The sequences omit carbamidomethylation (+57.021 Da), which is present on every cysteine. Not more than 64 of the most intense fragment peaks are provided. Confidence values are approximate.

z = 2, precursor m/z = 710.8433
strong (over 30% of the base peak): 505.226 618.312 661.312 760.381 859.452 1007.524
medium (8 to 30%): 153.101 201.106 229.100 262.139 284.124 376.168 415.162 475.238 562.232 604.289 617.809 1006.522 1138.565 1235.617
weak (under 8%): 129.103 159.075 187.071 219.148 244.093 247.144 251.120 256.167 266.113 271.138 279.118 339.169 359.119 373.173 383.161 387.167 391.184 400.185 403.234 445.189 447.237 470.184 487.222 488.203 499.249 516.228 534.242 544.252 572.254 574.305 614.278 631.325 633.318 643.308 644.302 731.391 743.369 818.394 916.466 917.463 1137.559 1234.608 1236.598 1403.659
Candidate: DAPMFVVGVNEDK, probability 99%
Chemical formula: C62H97N15O21S | Monoisotopic mass: 1419.6704 Da | Precursor error: +1.1 ppm | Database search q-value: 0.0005 | Neutral mass: 1419.672 Da | Order taken from the database: D1-A2, D12-K13
Ion assignments: 129.103 -> y1-H2O, 159.075 -> a2, 187.071 -> b2, 201.106 -> int. PM-CO, 219.148 -> int. FV-CO, 229.100 -> int. PM, 244.093 -> int. NE, 247.144 -> int. FV, 251.120 -> int. MF-CO, 256.167 -> int. VVG, 262.139 -> y2, 266.113 -> b3-H2O, 271.138 -> int. GVN, 279.118 -> int. MF, 284.124 -> b3, 359.119 -> int. NED, 373.173 -> y3-H2O, 376.168 -> int. PMF, 387.167 -> a4, 391.184 -> y3, 400.185 -> int. GVNE, 403.234 -> int. FVVG, 415.162 -> b4, 475.238 -> int. PMFV, 487.222 -> y4-H2O, 488.203 -> y4-NH3, 505.226 -> y4, 562.232 -> b5, 574.305 -> int. PMFVV, 604.289 -> y5, 617.809 -> y11++, 631.325 -> int. PMFVVG, 643.308 -> y6-H2O, 661.312 -> b6, 743.369 -> y7-NH3, 760.381 -> b7, 859.452 -> y8, 916.466 -> b9, 1006.522 -> y9, 1137.559 -> y10, 1234.608 -> y11

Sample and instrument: The sample: organism: Hordeum vulgare; material: seed embryo; extract: phosphopeptide enrichment (HAMMOC). The sample was digested using trypsin. These spectra were measured on TripleTOF 5600.